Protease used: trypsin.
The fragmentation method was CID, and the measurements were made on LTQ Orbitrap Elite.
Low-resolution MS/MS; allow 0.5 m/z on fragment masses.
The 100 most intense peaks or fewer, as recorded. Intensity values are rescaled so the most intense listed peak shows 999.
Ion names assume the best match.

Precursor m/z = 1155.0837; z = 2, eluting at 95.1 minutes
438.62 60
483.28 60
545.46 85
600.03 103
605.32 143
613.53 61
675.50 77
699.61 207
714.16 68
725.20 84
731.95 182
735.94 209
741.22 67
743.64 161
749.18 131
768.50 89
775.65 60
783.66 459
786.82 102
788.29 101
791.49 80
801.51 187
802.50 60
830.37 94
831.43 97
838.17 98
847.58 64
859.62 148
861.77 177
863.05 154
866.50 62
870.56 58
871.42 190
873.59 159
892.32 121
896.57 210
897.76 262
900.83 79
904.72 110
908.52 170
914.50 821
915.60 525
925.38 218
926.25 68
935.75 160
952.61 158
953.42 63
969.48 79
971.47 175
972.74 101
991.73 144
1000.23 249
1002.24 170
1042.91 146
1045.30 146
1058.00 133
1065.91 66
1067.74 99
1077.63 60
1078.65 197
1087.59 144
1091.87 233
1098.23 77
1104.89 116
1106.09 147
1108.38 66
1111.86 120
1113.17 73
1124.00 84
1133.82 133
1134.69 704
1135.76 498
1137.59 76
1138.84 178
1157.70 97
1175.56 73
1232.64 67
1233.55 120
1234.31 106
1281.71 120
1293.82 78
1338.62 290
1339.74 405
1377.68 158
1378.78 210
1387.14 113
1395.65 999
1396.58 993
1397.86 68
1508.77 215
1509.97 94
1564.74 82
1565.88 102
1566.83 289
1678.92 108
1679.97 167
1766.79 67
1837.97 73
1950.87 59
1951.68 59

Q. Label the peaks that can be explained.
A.
783.66  y16++
801.51  b8
802.50  b8 isotope
896.57  b9-H2O or y9-H2O
914.50  y9 or b9
971.47  b10
1077.63  y10
1111.86  y22++
1134.69  y11
1135.76  y11 isotope
1175.56  b12
1232.64  b13
1281.71  y12
1338.62  y13
1377.68  b14-H2O
1395.65  y14
1396.58  y14 isotope
1508.77  y15
1565.88  y16
1678.92  y17

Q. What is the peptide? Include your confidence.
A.
1. SELETALGIGGFGYPAMAAINAR, very high

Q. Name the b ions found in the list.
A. b8, b10, b12 and b13.